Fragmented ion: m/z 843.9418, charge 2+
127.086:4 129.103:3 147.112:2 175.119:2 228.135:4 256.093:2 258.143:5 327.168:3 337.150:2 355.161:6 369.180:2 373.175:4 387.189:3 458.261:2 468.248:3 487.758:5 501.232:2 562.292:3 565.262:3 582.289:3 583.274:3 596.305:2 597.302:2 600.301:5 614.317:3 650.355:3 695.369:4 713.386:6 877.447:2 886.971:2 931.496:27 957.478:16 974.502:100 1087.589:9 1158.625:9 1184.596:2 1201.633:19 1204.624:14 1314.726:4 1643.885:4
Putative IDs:
1. VDGTINLPGSK[+43.0058]SVSNR: 0.40
Measured neutral mass: 1685.869 Da
Labelled peaks:
- 175.12: y1+
- 228.14: int(IN)
- 355.16: b4-H2O+
- 373.18: b4+
- 387.19: int(DGTI)
- 468.25: b5-H2O+
- 487.76: y9++
- 562.29: y5+
- 582.29: b6-H2O+
- 583.27: b6-NH3+
- 600.30: b6+
- 695.37: b7-H2O+
- 713.39: b7+
- 877.45: y8+
- 957.48: y9-NH3+
- 974.50: y9+
- 1087.59: y10+
- 1184.60: y11-NH3+
- 1201.63: y11+
- 1314.73: y12+

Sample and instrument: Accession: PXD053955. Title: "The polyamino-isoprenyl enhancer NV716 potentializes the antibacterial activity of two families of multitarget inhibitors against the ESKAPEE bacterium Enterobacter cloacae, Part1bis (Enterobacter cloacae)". The sample material stems from Enterobacter cloacae. Recorded for this sample: strain: ATCC 23355; material: cell lysate; extract: streptavidin enrichment of click-labelled proteins. Enzyme: trypsin. Mass spectrometer used: Q Exactive Plus. Peaks come from MaxQuant's processed lists, in which most multiply charged fragments are given as 1+.